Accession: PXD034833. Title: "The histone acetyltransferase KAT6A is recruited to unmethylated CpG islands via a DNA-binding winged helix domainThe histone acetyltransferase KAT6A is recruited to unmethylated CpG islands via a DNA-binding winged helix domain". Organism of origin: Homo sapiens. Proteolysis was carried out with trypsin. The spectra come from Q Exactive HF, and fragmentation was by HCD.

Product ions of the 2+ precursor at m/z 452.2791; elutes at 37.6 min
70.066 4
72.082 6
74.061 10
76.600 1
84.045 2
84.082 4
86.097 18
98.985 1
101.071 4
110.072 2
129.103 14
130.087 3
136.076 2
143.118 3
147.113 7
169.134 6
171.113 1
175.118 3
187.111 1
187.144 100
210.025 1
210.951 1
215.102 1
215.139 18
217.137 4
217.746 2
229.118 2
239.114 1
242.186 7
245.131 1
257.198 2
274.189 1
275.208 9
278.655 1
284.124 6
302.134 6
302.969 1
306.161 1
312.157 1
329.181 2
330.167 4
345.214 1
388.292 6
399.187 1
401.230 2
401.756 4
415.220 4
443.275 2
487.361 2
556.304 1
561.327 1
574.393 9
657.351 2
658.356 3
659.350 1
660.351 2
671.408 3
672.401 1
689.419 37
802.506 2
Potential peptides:
1. TLDSVLKK (prob. 0.99)
Modified residues: none | Molecular formula: C40H74N10O13 | Calculated mass: 902.5437 Da | Error: -0.0 ppm | Intensity explained: 82% | Bonds covered: 7 of 7 | Residues the ladder does not order: none
Explained peaks:
ion	m/z
imm V	72.082
a1	74.061
imm K-NH3	84.082
imm L/I	86.097
y1-H2O	129.103
y1-NH3	130.087
y1	147.113
a2	187.144
b2	215.139
internal-LD	229.118
internal-LK	242.186
y2-H2O	257.198
y2	275.208
internal-DSV-H2O	284.124
internal-DSV	302.134
b3-H2O	312.157
b3	330.167
y6^2	345.214
y3	388.292
b4-H2O	399.187
y7^2	401.756
internal-LDSV	415.220
parent-H2O^2	443.275
y4	487.361
y5	574.393
y6-H2O	671.408
y6	689.419
y7	802.506